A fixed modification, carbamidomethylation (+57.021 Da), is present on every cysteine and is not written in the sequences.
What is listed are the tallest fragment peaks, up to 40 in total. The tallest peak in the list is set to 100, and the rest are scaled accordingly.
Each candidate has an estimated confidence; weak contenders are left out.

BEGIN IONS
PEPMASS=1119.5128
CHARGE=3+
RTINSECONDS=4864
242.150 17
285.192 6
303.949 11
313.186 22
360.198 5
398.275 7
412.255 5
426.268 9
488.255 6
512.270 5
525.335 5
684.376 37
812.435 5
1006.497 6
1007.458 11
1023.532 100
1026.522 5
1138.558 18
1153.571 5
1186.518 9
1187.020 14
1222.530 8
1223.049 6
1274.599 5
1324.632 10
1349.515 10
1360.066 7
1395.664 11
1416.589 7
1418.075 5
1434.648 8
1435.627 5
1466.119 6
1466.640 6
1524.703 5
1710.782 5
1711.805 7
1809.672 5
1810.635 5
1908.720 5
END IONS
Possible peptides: not identified

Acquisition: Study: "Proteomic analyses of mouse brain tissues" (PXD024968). Organism: Mus musculus. enzyme=trypsin. Precursors were fragmented using HCD; instrument: Q Exactive HF.